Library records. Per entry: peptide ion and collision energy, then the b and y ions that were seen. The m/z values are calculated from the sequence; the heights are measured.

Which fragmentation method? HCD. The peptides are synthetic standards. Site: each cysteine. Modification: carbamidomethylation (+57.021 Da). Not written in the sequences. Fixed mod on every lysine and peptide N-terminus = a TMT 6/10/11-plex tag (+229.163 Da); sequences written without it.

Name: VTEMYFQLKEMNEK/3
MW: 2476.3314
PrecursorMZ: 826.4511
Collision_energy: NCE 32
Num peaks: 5
329.239 333 b1
376.276 999 y1
799.954 333 b9(2+)
864.476 333 b10(2+)
1075.057 666 y13(2+)

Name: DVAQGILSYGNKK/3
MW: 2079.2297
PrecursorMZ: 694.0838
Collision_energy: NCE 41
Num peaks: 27
345.197 999 b1
367.270 180 y2(2+)
376.276 370 y1
424.292 40 y3(2+)
444.266 470 b2
452.803 80 y4(2+)
515.303 480 b3
534.334 80 y5(2+)
577.850 90 y6(2+)
634.392 130 y7(2+)
643.361 350 b4
700.383 859 b5
719.445 70 y9(2+)
733.534 120 y2
783.474 50 y10(2+)
813.467 420 b6
818.993 70 y11(2+)
847.577 30 y3
868.527 60 y12(2+)
904.598 170 y4
926.551 190 b7
1013.583 70 b8
1067.661 120 y5
1154.693 190 y6
1233.668 30 b10
1267.777 120 y7
1437.883 50 y9

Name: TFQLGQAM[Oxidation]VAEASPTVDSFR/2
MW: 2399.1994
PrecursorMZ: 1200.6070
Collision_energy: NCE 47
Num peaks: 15
175.119 569 y1
322.187 130 y2
331.218 809 b1
409.219 999 y3
478.286 589 b2
524.246 80 y4
606.345 809 b3
623.315 70 y5
719.429 190 b4
776.450 210 b5
821.415 170 y7
904.509 210 b6
908.447 40 y8
975.546 110 b7
979.484 90 y9

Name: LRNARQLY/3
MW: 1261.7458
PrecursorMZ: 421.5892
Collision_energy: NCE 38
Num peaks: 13
182.081 692 y1
250.181 353 b2(2+)
295.165 61 y2
307.203 184 b3(2+)
342.721 169 b4(2+)
343.254 200 b1
420.772 999 b5(2+)
460.757 46 y7(2+)
499.355 31 b2
579.325 77 y4
650.362 200 y5
684.435 92 b4
764.405 184 y6

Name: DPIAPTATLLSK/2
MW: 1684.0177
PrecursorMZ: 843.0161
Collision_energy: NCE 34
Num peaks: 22
345.197 999 b1
376.276 220 y1
442.250 210 b2
463.308 330 y2
555.334 420 b3
576.392 240 y3
626.371 440 b4
689.476 130 y4
723.424 20 b5
790.524 130 y5
824.472 50 b6
861.561 90 y6
895.509 50 b7
962.608 60 y7
996.556 70 b8
1059.661 460 y8
1109.640 50 b9
1130.698 170 y9
1222.724 30 b10
1243.782 20 y10
1309.756 10 b11
1340.835 220 y11

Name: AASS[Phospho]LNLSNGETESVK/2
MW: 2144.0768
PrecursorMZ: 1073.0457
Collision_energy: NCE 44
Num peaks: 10
301.207 999 b1
372.244 719 b2
376.276 949 y1
459.276 270 b3
475.344 160 y2
562.376 230 y3
691.419 80 y4
792.466 90 y5
921.509 30 y6
978.531 180 y7

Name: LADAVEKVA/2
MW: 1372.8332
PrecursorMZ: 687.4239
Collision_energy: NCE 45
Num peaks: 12
343.254 460 b1
414.291 180 b2
529.318 999 b3
546.381 160 y3
593.366 50 b7(2+)
600.355 529 b4
675.424 120 y4
699.424 220 b5
774.492 40 y5
828.466 150 b6
960.556 30 y7
1031.593 50 y8

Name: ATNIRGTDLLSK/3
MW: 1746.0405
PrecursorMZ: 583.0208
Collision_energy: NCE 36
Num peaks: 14
301.207 31 b1
376.276 156 y1
393.245 125 b5(2+)
463.308 312 y2
516.298 125 b3
529.793 999 b8(2+)
576.392 219 y3
586.335 31 b9(2+)
629.382 94 b4
642.877 62 b10(2+)
689.476 500 y4
723.927 62 y11(2+)
804.503 62 y5
962.572 94 y7

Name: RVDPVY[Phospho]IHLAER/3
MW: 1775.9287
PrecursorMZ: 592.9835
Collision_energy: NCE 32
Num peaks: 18
175.119 40 y1
300.687 999 b3(2+)
313.174 10 y5(2+)
375.199 20 y3
398.748 20 b5(2+)
488.283 30 y4
520.262 50 b6(2+)
576.804 20 b7(2+)
589.292 60 y9(2+)
600.367 50 b3
625.342 30 y5
645.334 20 b8(2+)
701.876 10 b9(2+)
737.394 10 b10(2+)
738.426 20 y6
801.916 10 b11(2+)
981.455 20 y7
1177.577 200 y9

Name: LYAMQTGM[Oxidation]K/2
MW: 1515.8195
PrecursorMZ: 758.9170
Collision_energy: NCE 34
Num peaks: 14
343.254 999 b1
376.276 466 y1
506.318 733 b2
577.355 666 b3
580.333 133 y3
681.380 200 y4
708.395 466 b4
809.439 133 y5
836.454 333 b5
937.501 200 b6
940.479 133 y6
994.523 133 b7
1011.516 133 y7
1174.580 133 y8

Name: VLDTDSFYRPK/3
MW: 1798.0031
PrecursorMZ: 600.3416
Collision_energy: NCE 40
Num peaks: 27
237.168 90 y2(2+)
329.239 380 b1
376.276 220 y1
396.750 40 y4(2+)
442.323 130 b2
470.284 30 y5(2+)
473.328 999 y2
513.800 789 y6(2+)
557.350 360 b3
571.314 30 y7(2+)
621.838 240 y8(2+)
629.430 10 y3
658.397 50 b4
663.848 50 b9(2+)
679.351 40 y9(2+)
735.893 140 y10(2+)
773.424 340 b5
792.493 20 y4
860.456 160 b6
939.561 10 y5
1007.525 50 b7
1026.593 30 y6
1141.620 20 y7
1170.588 20 b8
1242.668 20 y8
1357.695 20 y9
1470.779 10 y10